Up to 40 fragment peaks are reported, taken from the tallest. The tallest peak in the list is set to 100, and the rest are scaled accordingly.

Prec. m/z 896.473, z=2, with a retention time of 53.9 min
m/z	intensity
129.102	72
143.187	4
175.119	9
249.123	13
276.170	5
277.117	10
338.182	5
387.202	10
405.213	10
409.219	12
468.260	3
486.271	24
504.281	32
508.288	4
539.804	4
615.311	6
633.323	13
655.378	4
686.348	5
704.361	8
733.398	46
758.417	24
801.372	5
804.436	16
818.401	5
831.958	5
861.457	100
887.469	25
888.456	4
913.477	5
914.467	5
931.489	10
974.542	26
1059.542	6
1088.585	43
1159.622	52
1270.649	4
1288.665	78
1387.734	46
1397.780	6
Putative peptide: EFKVEANIGAPQVAYR
Est. probability: 0.99
Other candidates: nothing close
Molecular formula: C81H126N22O24
Calculated monoisotopic mass: 1790.9315 Da
Matched intensity: 87%
Cleavages seen: 14 of 15
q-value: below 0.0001
Protein: Elongation factor G (fusA, A1B023)
Position in protein: 484-499
Species: Paracoccus denitrificans
Order taken from the database: P11-Q12
Annotation: y1 = 175.12 | y2 = 338.18 | y3 = 409.22 | y4 = 508.29 | y6 = 733.40 | y7 = 804.44 | y8 = 861.46 | y9 = 974.54 | y10 = 1088.59 | y11 = 1159.62 | y12 = 1288.67 | y13 = 1387.73 | y14(2+) = 758.42 | y15(2+) = 831.96 | b2 = 277.12 | b3 = 405.21 | b4 = 504.28 | b5 = 633.32 | b6 = 704.36 | b7 = 818.40 | b8 = 931.49 | b10 = 1059.54 | y12-18 = 1270.65 | b3-18 = 387.20 | b4-18 = 486.27 | b5-18 = 615.31 | b6-18 = 686.35 | b7-17 = 801.37 | b8-18 = 913.48 | b8-17 = 914.47 | a2 = 249.12 | precursor-18(2+) = 887.47 | int(FK) = 276.17

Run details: Organism of origin: Paracoccus denitrificans SD1. The proteins had been digested by trypsin. How were the spectra acquired? On Orbitrap Exploris 480, using HCD.